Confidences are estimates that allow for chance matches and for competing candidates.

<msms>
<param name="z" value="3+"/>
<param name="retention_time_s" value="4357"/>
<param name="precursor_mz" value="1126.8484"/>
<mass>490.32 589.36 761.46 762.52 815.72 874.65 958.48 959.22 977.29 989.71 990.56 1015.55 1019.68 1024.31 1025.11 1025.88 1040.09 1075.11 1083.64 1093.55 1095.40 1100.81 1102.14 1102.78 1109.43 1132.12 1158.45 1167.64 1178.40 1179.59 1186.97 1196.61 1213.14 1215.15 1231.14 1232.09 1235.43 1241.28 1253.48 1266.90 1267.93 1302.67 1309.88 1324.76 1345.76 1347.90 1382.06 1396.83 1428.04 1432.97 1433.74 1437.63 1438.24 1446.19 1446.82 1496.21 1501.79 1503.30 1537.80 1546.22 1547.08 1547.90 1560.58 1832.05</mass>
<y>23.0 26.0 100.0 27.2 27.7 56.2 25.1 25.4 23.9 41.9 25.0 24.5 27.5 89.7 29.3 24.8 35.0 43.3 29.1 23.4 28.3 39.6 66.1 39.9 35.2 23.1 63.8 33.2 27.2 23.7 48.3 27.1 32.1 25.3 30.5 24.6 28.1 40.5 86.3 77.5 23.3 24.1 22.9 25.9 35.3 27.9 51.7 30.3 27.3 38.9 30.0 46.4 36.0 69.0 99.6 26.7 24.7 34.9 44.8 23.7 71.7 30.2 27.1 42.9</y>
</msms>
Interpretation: SSISIEDDAEEGVKEEIDSNNQDIGDVVEDK
P(correct): 0.99
Modifications: none | Chemical formula: C137H220N36O63 | Error: +3.4 ppm | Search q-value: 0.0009 | Precursor neutral mass: 3377.523 Da | Residues the ladder does not order: S1-I3, S4-I5, G12-V13, K14-I17, N20-Q22, G25-V27, V28-K31
Peak assignments:
y4 490.32
y7 761.46
y7 isotope 762.52
y8 874.65
y9 989.71
y9 isotope 990.56
a10 1019.68
y18++ 1024.31
y20++ 1102.14
y22++ 1231.14
b23++ 1253.48
y23++ 1266.90
b24++ 1309.88
y12 1345.76
y25++ 1382.06
y13 1432.97
y26++ 1446.19
y28++ 1546.22
y14 1547.90
b17 1832.05

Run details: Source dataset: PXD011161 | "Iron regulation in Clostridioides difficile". This sample is of Clostridioides difficile 050-P50-2011 origin. Sample conditions: material: cells (cytoplasmic proteome); genotype: wild type; treatment: high iron; dose: 15 µM iron; time: exponential growth phase; medium: Clostridium difficile minimal medium (CDMM). The digestion used trypsin. Setup: LTQ Orbitrap Elite, CID. Expect fragment mass errors of up to 0.5 m/z.